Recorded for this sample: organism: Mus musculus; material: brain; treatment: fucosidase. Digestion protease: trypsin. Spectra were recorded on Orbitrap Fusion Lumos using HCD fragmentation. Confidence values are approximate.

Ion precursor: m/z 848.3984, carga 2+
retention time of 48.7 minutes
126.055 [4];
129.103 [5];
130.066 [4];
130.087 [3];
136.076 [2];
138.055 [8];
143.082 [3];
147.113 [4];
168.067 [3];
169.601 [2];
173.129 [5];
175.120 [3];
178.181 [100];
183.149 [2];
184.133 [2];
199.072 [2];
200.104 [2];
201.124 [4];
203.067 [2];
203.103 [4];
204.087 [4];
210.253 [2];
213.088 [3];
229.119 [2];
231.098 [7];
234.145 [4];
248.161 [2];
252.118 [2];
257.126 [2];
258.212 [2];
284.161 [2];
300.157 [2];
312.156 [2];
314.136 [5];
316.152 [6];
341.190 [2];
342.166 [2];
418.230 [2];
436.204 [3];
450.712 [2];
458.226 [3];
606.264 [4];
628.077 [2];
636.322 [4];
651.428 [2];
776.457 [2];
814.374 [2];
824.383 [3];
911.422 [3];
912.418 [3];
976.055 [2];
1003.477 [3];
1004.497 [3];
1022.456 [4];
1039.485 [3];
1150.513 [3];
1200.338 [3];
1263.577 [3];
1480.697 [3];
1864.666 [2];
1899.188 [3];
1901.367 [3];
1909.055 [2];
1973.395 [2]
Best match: SDIAAAQQSGMSLSN(+0.98)SK
Posterior probability: 0.98
PTMs: deamidation on N15
Elemental formula: C67H114N20O29S
Theoretical neutral mass: 1694.7781 Da
Bond coverage: 10 of 16
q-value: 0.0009
Source protein: Septin 8 (Septin8, B1AQZ0)
Protein's organism: Mus musculus
Observed mass: 1694.782 Da
Residues whose order the peaks leave open: S1-D2, A6-Q7, G10-M11, S12-L13, S14-N15
Ion assignments: b3+ (316.152), y1-H2O+ (129.103), y1+ (147.113), y2+ (234.145), y6+ (636.322), y10-NH3+ (1022.456), y1-NH3+ (130.087), y8+ (824.383), y11-NH3+ (1150.513), y4+ (436.204), b10-NH3+ (912.418), y9+ (911.422), y10+ (1039.485), b5+ (458.226), b2+ (203.067)